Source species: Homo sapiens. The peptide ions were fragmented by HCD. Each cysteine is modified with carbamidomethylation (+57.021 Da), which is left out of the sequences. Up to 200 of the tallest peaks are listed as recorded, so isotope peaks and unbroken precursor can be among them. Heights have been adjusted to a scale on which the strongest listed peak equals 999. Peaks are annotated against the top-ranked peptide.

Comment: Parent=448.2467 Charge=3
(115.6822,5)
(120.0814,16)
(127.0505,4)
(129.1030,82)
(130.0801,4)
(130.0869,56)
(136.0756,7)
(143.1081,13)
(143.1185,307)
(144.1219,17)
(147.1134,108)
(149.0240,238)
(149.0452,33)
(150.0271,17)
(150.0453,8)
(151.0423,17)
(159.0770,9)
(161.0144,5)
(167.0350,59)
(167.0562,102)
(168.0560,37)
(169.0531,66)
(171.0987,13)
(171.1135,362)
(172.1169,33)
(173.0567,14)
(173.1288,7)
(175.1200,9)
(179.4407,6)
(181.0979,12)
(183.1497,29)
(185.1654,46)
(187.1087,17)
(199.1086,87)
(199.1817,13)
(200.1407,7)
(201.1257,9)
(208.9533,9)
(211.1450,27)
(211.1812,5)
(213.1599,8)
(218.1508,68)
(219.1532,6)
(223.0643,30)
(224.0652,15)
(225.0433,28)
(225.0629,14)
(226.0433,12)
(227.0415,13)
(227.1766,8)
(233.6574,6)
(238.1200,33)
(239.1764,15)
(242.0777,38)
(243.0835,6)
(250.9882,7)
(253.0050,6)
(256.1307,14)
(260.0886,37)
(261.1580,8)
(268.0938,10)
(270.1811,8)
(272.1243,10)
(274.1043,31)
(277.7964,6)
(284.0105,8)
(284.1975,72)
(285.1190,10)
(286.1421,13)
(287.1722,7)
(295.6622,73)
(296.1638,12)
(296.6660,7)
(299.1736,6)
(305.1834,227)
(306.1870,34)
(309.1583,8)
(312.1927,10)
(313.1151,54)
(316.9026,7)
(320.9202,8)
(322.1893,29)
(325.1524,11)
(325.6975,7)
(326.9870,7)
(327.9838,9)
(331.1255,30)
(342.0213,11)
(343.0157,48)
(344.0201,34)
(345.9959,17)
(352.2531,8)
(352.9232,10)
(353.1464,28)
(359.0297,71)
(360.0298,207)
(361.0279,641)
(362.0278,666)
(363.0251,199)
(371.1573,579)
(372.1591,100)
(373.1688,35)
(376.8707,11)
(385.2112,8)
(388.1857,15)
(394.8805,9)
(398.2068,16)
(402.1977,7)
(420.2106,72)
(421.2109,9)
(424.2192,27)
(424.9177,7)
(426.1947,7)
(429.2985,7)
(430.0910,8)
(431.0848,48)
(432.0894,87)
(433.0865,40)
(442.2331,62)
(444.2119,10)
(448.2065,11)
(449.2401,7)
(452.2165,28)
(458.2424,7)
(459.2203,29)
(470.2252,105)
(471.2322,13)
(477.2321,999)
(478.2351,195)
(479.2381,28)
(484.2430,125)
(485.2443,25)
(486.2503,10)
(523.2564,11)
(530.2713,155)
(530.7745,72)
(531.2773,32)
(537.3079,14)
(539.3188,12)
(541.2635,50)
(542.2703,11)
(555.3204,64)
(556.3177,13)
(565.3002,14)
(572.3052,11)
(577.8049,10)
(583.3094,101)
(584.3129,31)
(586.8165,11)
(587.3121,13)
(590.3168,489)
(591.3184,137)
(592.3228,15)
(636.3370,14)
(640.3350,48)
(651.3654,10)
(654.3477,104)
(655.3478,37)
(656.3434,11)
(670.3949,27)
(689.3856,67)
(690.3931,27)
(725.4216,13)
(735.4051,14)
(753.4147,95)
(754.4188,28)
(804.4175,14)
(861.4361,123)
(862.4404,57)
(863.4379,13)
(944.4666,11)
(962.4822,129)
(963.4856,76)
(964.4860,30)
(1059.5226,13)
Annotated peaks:
ion	m/z
y1+	147.1134
y2+	218.1508
y3+	305.1834
y4+	420.2106
y5+	477.2321
y6+	590.3168
y6++	295.6622
y7+	689.3856
y8+	804.4175
y9+	861.4361
y10+	962.4822
y11++	530.2713
y12++	586.8165
b2+	171.1135
b3+	284.1975
b6+	539.3188
b7+	654.3477
b8+	753.4147
y1-H2O+	129.1030
y1-NH3+	130.0869
y2-H2O+	200.1407
y2-NH3+	201.1257
y3-H2O+	287.1722
y4-H2O+	402.1977
y5-H2O+	459.2203
y6-H2O+	572.3052
y10-H2O+	944.4666
y12-H2O++	577.8049
b8-H2O+	735.4051
a2+	143.1185
a8+	725.4216
internal-TG	159.0770
internal-GD	173.0567
internal-PT-H2O	181.0979
internal-LP-CO	183.1497
internal-VL-CO	185.1654
internal-PT	199.1086
internal-LP	211.1450
internal-VL	213.1599
internal-PTG-H2O	238.1200
internal-GDS-H2O	242.0777
internal-PTG	256.1307
internal-GDS	260.0886
internal-VIG	270.1811
internal-GDV	272.1243
internal-TGD	274.1043
internal-IGD	286.1421
internal-LPT	312.1927
internal-GDSA	331.1255
internal-PTGD	371.1573
internal-GDVI	385.2112
internal-PTGDV	470.2252
internal-PTGDVI	583.3094
a2+ M+1	144.1219
b2+ M+1	172.1169
y2+ M+1	219.1532
internal-GDS-H2O M+1	243.0835
y6++ M+1	296.1638
y6++ M+2	296.6660
y3+ M+1	306.1870
internal-PTGD M+1	372.1591
y4+ M+1	421.2109
internal-PTGDV M+1	471.2322
y5+ M+1	478.2351
y5+ M+2	479.2381
y11++ M+1	530.7745
y11++ M+2	531.2773
internal-PTGDVI M+1	584.3129
y6+ M+1	591.3184
y6+ M+2	592.3228
b7+ M+1	655.3478
y7+ M+1	690.3931
b8+ M+1	754.4188
y9+ M+1	862.4404
y9+ M+2	863.4379
y10+ M+1	963.4856
y10+ M+2	964.4860
Ranked matches:
  AVLPTGDVIGDSAK | 99%
Modifications: none
Elemental formula: C58H99N15O21
Error: +3.2 ppm
Cleavages seen: 12 of 13
Protein: Alpha-2-macroglobulin (A2M, P01023)
Location: 544-557
Neutral mass: 1341.718 Da
Order not shown by the fragments: A1-V2